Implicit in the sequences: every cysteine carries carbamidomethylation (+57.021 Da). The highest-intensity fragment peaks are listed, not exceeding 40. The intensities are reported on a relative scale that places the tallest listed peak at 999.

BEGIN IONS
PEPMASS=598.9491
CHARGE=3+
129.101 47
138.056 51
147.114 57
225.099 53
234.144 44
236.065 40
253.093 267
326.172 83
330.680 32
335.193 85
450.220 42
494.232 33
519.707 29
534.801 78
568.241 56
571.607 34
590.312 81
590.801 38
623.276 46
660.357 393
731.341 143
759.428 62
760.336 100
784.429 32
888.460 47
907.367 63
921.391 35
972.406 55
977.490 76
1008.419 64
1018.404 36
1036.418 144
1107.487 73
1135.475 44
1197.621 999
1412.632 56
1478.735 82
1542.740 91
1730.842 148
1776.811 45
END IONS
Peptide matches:
* DHIQEHM[Oxidation]EVPIDTSK [firm, 99%]
Modifications: oxidation on M7 | Calculated monoisotopic mass: 1793.8254 Da | Precursor mass error: +0.0 ppm | Share of listed intensity explained: 51% | Backbone bonds with an ion: 11 of 14 | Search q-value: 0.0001 | Measured neutral mass: 1793.825 Da | Residues whose order the peaks leave open: D1-H2, I3-Q4, P10-I11
Peak labels: y1-H2O+ (129.101) | y1+ (147.114) | a2+ (225.099) | y2+ (234.144) | b2+ (253.093) | int(EVP) (326.172) | y6++ (330.680) | y3+ (335.193) | y4+ (450.220) | b4+ (494.232) | b9++ (568.241) | b5+ (623.276) | y6+ (660.357) | y7+ (759.428) | b6+ (760.336) | y8+ (888.460) | b7+ (907.367) | a8+ (1008.419) | b8-H2O+ (1018.404) | b8+ (1036.418) | a9+ (1107.487) | b9+ (1135.475) | y12-NH3+ (1412.632) | y13+ (1542.740)

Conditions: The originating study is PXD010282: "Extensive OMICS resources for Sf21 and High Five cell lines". The study covers Spodoptera frugiperda and Trichoplusia ni. The sample: strain: High Five; material: cells; extract: tryptic peptides, high pH reversed-phase prefractionated; method: MaxQuant Andromeda peak list, HCD FTMS. The protein sample was treated with trypsin for digestion. Note that fragments of known charge are reported as if singly charged.